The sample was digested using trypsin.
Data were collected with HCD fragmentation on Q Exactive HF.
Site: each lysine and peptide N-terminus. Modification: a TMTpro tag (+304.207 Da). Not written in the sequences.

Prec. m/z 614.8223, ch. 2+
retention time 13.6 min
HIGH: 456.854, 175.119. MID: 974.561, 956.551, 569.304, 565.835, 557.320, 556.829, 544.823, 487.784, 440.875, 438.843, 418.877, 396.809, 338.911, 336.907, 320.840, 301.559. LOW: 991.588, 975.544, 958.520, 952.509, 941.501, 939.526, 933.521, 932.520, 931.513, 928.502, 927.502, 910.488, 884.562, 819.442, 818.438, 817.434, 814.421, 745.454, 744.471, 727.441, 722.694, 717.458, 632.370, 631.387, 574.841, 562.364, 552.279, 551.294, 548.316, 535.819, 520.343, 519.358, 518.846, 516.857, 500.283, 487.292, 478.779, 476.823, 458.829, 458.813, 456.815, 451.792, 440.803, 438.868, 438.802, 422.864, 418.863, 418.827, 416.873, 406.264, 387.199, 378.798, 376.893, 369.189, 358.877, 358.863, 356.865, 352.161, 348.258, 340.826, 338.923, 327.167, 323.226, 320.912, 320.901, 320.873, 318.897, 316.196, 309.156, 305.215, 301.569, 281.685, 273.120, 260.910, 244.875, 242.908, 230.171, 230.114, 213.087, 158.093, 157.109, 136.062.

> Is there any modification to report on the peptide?
Modified: yes (phosphorylation on S3).

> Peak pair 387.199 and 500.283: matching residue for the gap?
A residue mass of 113.084, that of leucine or isoleucine (L/I), matches the observed gap of 113.084.

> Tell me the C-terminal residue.
Arginine, R.

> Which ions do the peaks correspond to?
y1 +R = 175.119 | y3 +PD = 387.199 | y4 +L = 500.283 | b1 +T = 406.264 | b2 +R = 562.364 | y1-H2O = 157.109 | y1-NH3 = 158.093 | y2-NH3 = 273.120 | y3-H2O = 369.189 | y5-H3PO4 = 569.304 | b3-H3PO4 = 631.387 | b4-H3PO4 = 744.471 | b6-H3PO4 = 956.551 | b6-H3PO4(2+) = 478.779 | precursor-H3PO4(2+) = 565.835 | whole tag = 305.215

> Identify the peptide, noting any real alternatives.
TRS(+79.97)LPDR [98%]

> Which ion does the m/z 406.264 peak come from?
The signal at m/z 406.264 is annotated b1: the first residue (T), charge 1+.

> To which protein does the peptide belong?
Dematin (Dmtn, Q9WV69), residues 267 to 273.

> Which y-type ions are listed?
y1, y3 and y4.

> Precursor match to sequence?
Since the calculated m/z is 614.8221, the error works out to +0.2 ppm.